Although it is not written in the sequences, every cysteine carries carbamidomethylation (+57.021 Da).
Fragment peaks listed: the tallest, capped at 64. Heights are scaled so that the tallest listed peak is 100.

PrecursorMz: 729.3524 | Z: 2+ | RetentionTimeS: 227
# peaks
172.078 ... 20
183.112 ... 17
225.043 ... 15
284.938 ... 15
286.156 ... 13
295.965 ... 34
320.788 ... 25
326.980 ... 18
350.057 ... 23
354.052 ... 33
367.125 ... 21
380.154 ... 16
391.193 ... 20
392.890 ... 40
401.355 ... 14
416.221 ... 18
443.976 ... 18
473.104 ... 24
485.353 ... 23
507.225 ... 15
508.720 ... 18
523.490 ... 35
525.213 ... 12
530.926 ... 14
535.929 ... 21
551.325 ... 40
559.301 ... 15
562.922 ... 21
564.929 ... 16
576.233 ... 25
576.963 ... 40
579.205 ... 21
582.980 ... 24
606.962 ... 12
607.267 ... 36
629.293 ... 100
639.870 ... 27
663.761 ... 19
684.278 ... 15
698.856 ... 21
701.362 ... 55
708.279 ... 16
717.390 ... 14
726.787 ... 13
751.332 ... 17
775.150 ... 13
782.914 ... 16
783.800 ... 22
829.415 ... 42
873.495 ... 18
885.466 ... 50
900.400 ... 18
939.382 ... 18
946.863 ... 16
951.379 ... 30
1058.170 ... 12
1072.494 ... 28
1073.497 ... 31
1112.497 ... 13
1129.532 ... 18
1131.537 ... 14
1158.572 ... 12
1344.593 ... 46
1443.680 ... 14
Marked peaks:
* 183.112 = b2-H2O+
* 286.156 = y2-NH3+
* 559.301 = y4+
* 629.293 = b6+
* 701.362 = y6+
* 829.415 = y7+
* 1072.494 = y9+
* 1073.497 = y9+ isotope
* 1112.497 = y10-NH3+
* 1129.532 = y10+
* 1344.593 = y12+
Candidate sequences:
  ISQGNEQAAQQQR: 90%
Modified residues: none
Molecular formula: C57H96N22O23
Calculated monoisotopic mass: 1456.7019 Da
Precursor error: -8.0 ppm
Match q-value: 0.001
From protein: Protease HtpX homolog (htpX, Q9HSQ2)
Location: 221-233

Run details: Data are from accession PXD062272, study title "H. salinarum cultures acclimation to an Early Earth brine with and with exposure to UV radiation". Derived from Halobacterium salinarum NRC-1. Conditions of this sample: strain: NRC-1; material: cell envelope extract; extract: cell envelope proteins, tryptic digest. Peptides were produced with trypsin as the protease. The instrument in this experiment was maXis.